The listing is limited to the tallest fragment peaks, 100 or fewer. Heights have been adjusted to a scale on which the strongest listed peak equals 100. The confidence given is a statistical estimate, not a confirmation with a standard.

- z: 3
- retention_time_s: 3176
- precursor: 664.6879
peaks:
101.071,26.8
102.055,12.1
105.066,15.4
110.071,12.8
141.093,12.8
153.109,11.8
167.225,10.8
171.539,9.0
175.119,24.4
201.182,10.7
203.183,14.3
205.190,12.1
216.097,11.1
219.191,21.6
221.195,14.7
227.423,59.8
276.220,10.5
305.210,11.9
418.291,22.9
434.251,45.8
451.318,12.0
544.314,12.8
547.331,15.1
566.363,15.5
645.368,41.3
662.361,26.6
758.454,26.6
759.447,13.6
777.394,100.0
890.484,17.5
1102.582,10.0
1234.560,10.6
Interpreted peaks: imm. Q = 101.071; imm. E = 102.055; y(1) = 175.119; internal SQ = 216.097; tag ion = 305.210; b(1) = 434.251; y(4) = 544.314; b(2) = 547.331; y(5) = 645.368; b(3) = 662.361; y(6) = 758.454; b(4) = 777.394; b(5) = 890.484; y(9) = 1102.582
Candidate: [iTRAQ8plex]-ELDDISQEITQLQR (confident, 99%)
Precursor mass error: -3.0 ppm; Intensity explained: 57%; Bonds covered: 9 of 13

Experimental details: Sample origin: Capra hircus. Recorded for this sample: strain: Anhui white goat; material: ovary; itraq mix: prepubertal and pubertal ovaries. Proteins were subjected to digestion with trypsin. Recorded on Q Exactive HF.